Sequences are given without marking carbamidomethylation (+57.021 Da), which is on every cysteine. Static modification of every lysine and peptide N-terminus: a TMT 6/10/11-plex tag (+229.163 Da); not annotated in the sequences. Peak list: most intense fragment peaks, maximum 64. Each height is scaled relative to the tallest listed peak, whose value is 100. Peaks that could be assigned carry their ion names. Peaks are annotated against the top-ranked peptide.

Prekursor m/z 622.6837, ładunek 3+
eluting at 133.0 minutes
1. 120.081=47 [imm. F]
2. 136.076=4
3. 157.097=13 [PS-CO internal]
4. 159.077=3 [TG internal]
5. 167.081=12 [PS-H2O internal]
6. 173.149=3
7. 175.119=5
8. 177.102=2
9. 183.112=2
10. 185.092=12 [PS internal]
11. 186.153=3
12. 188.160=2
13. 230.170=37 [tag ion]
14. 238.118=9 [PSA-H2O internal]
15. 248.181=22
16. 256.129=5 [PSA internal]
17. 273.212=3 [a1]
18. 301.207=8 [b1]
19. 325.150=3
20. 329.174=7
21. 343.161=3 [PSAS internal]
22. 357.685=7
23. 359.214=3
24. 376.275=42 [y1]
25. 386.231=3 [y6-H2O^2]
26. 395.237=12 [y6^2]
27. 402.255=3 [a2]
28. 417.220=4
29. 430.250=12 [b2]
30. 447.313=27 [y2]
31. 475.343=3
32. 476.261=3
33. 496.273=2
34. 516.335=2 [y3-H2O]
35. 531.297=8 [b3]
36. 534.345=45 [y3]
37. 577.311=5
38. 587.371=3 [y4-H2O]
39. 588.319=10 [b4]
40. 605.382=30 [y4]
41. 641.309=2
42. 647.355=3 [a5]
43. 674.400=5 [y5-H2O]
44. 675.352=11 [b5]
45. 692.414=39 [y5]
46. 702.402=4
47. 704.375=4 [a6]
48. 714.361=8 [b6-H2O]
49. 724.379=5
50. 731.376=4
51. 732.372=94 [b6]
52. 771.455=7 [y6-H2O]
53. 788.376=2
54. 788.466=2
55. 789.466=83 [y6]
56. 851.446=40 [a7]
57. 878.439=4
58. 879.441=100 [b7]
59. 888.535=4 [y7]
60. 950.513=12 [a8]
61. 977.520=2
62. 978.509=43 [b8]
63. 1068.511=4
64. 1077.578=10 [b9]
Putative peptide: AETGSGFVVPSASAK (0.99)
Modifications: only the fixed ones; Precursor mass error: -0.4 ppm; Cleavages seen: 14 of 14; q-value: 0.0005; Precursor neutral mass: 1865.029 Da; Cleavage: one end was not made by the enzyme

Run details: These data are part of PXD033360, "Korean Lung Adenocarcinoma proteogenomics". The sample was taken from Homo sapiens. Proteolytic enzyme: trypsin. Measured on Q Exactive (HCD).